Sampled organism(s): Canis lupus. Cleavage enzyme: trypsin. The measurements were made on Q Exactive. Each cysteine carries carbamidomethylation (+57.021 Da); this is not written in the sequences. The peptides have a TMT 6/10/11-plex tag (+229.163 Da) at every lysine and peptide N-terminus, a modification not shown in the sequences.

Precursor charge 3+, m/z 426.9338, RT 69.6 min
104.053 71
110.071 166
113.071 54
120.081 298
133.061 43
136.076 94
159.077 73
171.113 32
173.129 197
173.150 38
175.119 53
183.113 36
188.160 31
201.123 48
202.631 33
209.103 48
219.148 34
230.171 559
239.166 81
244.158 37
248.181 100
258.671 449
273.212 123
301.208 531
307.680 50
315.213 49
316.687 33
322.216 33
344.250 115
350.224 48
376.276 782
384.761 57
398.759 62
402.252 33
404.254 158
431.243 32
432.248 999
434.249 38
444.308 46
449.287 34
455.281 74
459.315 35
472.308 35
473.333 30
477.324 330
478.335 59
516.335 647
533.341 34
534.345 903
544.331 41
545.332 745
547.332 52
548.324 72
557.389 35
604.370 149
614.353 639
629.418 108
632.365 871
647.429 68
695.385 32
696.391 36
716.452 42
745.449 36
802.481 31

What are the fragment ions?
376.276 y1; 477.324 y2; 239.166 y2^2; 534.345 y3; 647.429 y4; 301.208 b1; 432.248 b2; 545.332 b3; 632.365 b4; 745.449 b5; 459.315 y2-H2O; 516.335 y3-H2O; 258.671 y3-H2O^2; 629.418 y4-H2O; 315.213 y4-H2O^2; 716.452 y5-H2O; 614.353 b4-H2O; 273.212 a1; 404.254 a2; 604.370 a4; 159.077 internal GT; 171.113 internal LG; 173.129 internal LS-CO; 183.113 internal LS-H2O; 201.123 internal LS; 104.053 imm. M; 230.171 whole tag

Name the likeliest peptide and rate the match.
AMLSLGTK - almost certain

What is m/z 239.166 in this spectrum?
Peak at m/z 239.166, assigned y2^2: the last 2 residues (TK), charge 2+.

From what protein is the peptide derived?
Serpin family A member 1 (SERPINA1, A0A8P0SPL0), residues 87 to 94 (other genes whose proteins hold it: 2).

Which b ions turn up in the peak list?
b1, b2, b3, b4 and b5.